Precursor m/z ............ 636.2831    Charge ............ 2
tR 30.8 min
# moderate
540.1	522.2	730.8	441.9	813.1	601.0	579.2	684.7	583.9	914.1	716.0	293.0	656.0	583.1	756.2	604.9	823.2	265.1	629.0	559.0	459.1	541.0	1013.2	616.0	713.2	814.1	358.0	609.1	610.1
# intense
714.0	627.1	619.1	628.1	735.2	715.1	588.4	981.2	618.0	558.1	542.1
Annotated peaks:
- 714.0: y5+
- 813.1: y6+
- 914.1: y7+
- 522.2: y8++
- 358.0: b3+
- 459.1: b4+
- 558.1: b5+
- 609.1: y4-H2O+
- 610.1: y4-NH3+
- 540.1: b5-H2O+
- 541.0: b5-H2O+ isotope
- 559.0: b5+ isotope
- 715.1: y5+ isotope
- 814.1: y6+ isotope
Rank 1: LDETVSC(cam)EYR [99%]
Molecular formula: C52H82N14O21S; Monoisotopic mass: 1270.5500 Da; Precursor neutral mass: 1270.552 Da; Order not shown by the fragments: L1-D2, S6-R10

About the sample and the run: enzyme=trypsin. Which fragmentation method? CID. Fragments were measured at unit resolution, so match them within 0.5 m/z.